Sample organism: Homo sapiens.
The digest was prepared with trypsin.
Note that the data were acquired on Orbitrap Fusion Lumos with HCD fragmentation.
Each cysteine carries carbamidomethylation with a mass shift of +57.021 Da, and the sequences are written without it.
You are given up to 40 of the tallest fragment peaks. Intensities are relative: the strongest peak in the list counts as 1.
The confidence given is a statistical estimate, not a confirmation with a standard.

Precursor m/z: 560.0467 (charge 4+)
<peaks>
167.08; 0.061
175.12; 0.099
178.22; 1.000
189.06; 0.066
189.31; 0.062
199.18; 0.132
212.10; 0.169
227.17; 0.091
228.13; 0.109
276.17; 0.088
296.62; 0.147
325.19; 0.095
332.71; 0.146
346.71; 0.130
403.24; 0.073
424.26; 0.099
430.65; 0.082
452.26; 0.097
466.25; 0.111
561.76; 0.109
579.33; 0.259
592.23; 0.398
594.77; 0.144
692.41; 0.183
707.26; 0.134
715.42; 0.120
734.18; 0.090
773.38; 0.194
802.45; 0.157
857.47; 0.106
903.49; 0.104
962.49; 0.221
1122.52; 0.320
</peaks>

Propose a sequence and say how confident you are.
KAHEILPNLVCCSAK(gg)NLR (99%)

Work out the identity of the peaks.
175.12 (y1), 715.42 (y5), 802.45 (y6), 962.49 (y7), 1122.52 (y8), 561.76 (y8++), 773.38 (y12++), 466.25 (b4), 579.33 (b5), 692.41 (b6), 346.71 (b6++), 903.49 (b8), 452.26 (b8++), 424.26 (PNLV internal)

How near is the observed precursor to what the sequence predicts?
The calculated m/z comes out at 560.0465, for an error of +0.4 ppm.

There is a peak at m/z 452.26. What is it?
Ion: b8++. m/z: 452.26. Corresponds to the first 8 residues (KAHEILPN), charge 2+.

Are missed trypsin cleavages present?
1 (after K1).

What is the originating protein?
T-complex protein 1 subunit theta (CCT8, P50990), residues 138 to 155.